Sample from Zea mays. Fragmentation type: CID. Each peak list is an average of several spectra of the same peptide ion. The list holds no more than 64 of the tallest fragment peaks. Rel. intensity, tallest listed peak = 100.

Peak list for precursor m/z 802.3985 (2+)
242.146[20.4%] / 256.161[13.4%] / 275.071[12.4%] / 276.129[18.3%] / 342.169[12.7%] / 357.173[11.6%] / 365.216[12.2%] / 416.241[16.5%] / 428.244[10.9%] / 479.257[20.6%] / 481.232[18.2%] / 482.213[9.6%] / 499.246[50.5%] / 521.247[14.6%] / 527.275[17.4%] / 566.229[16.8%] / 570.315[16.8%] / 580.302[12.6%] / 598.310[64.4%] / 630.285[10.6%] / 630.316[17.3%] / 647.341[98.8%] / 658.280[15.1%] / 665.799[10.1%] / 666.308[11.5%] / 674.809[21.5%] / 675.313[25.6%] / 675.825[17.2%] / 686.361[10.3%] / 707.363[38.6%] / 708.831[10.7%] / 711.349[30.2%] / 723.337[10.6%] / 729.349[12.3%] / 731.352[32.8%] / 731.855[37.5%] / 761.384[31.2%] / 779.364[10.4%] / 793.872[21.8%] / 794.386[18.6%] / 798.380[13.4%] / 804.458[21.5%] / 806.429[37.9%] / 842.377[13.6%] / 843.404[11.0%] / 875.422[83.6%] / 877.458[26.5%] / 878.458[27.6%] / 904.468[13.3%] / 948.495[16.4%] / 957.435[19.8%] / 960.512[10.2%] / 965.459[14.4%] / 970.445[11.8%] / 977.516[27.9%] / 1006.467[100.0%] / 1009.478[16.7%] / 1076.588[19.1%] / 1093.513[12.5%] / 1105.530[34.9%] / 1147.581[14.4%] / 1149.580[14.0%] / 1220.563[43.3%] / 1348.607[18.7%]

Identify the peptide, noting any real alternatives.
AALQDVMNNPANFAK
Confidence: 0.99
Runners-up: -

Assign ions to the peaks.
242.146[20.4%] int(LQ) / 256.161[13.4%] b3 / 275.071[12.4%] unknown / 276.129[18.3%] unknown / 342.169[12.7%] unknown / 357.173[11.6%] int(LQD) / 365.216[12.2%] y3 / 416.241[16.5%] unknown / 428.244[10.9%] unknown / 479.257[20.6%] y4 / 481.232[18.2%] b5-18 / 482.213[9.6%] b5-17 / 499.246[50.5%] b5 / 521.247[14.6%] unknown / 527.275[17.4%] unknown / 566.229[16.8%] unknown / 570.315[16.8%] a6 / 580.302[12.6%] b6-18 / 598.310[64.4%] b6 / 630.285[10.6%] unknown / 630.316[17.3%] y6-17 / 647.341[98.8%] y6 / 658.280[15.1%] unknown / 665.799[10.1%] y12-18^2 / 666.308[11.5%] y12-17^2 / 674.809[21.5%] y12^2 / 675.313[25.6%] y12^2 M+1 / 675.825[17.2%] y12^2 M+2 / 686.361[10.3%] unknown / 707.363[38.6%] unknown / 708.831[10.7%] unknown / 711.349[30.2%] b7-18 / 723.337[10.6%] unknown / 729.349[12.3%] b7 / 731.352[32.8%] y13^2 / 731.855[37.5%] y13^2 M+1 / 761.384[31.2%] y7 / 779.364[10.4%] unknown / 793.872[21.8%] parent-17^2 / 794.386[18.6%] parent-17^2 M+1 / 798.380[13.4%] unknown / 804.458[21.5%] unknown / 806.429[37.9%] unknown / 842.377[13.6%] unknown / 843.404[11.0%] b8 / 875.422[83.6%] y8 / 877.458[26.5%] unknown / 878.458[27.6%] unknown / 904.468[13.3%] unknown / 948.495[16.4%] unknown / 957.435[19.8%] b9 / 960.512[10.2%] unknown / 965.459[14.4%] unknown / 970.445[11.8%] unknown / 977.516[27.9%] unknown / 1006.467[100.0%] y9 / 1009.478[16.7%] unknown / 1076.588[19.1%] unknown / 1093.513[12.5%] unknown / 1105.530[34.9%] y10 / 1147.581[14.4%] unknown / 1149.580[14.0%] unknown / 1220.563[43.3%] y11 / 1348.607[18.7%] y12